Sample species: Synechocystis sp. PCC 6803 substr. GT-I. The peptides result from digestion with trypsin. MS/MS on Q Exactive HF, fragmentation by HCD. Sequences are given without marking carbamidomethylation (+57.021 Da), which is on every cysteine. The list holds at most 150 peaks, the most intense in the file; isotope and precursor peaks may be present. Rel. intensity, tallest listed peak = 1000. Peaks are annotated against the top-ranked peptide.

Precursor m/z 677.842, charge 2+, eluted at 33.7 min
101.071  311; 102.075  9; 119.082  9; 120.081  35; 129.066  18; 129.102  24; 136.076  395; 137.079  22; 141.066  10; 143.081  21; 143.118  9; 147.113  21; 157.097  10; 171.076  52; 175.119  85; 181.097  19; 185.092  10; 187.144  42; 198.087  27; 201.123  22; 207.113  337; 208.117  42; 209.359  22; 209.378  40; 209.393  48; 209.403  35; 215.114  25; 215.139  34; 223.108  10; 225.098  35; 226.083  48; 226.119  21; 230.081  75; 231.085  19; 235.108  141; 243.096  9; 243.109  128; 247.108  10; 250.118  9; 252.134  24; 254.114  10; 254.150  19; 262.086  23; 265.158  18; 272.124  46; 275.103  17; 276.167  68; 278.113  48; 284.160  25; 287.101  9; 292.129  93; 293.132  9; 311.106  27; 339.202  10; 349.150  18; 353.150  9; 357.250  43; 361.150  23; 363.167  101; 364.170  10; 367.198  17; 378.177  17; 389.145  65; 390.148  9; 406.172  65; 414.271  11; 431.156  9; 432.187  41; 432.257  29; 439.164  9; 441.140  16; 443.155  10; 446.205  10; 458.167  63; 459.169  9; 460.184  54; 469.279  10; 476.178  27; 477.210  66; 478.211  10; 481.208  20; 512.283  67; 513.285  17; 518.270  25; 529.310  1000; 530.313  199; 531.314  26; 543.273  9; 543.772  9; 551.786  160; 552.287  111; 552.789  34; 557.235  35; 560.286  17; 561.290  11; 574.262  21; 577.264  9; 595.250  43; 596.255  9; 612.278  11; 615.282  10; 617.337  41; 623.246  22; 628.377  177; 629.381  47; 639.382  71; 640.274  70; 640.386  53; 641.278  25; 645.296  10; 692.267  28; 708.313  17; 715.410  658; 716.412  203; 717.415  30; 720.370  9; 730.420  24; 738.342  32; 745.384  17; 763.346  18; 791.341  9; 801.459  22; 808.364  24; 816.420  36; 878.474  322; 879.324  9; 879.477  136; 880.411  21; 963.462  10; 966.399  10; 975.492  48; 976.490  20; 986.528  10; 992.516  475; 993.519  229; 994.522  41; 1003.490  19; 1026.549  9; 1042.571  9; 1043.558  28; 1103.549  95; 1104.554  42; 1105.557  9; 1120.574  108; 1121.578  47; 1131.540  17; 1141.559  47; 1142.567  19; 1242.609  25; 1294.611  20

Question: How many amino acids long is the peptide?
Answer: Peptide length = 12 residues.

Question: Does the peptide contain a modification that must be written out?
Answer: No.

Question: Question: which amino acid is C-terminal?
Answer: Arginine, written R.

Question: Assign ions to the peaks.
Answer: y1 175.119; y2 276.167; y4 432.257; y5 529.310; y6 628.377; y7 715.410; y8 878.474; y9 992.516; y10 1120.574; b2 235.108; b3 363.167; b4 477.210; b5 640.274; y5-NH3 512.283; y9-NH3 975.492; y10-NH3 1103.549; y10-H2O 2+ 551.786; b4-NH3 460.184; b5-NH3 623.246; b7-H2O 808.364; a2 207.113; a5 612.278; internal-GV-CO 129.102; internal-GV 157.097; internal-VT 201.123; internal-QN-CO 215.114; internal-QN 243.109; internal-NY-CO 250.118; internal-VPG 254.150; internal-NY 278.113; internal-SVP 284.160; internal-YQ 292.129; internal-YQN 406.172; imm(Q) 101.071; imm(Y) 136.076; imm(Q) isotope 102.075; imm(Y) isotope 137.079; a2 isotope 208.117; internal-YQ isotope 293.132; b3 isotope 364.170; b4 isotope 478.211; y5-NH3 isotope 513.285; y5 isotope 530.313; y5 2nd isotope 531.314; y10-H2O 2+ isotope 552.287; y10-H2O 2+ 2nd isotope 552.789; y6 isotope 629.381; b5 isotope 641.278; y7 isotope 716.412; y7 2nd isotope 717.415; y8 isotope 879.477; y9-NH3 isotope 976.490; y9 isotope 993.519; y9 2nd isotope 994.522; y10-NH3 isotope 1104.554; y10-NH3 2nd isotope 1105.557; y10 isotope 1121.578

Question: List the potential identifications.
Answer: AYQNYSVPGVTR
Estimated confidence: confident

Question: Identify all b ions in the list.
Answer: b2, b3, b4 and b5.

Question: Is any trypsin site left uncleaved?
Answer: No missed cleavages.

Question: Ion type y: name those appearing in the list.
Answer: y1, y2, y4, y5, y6, y7, y8, y9 and y10.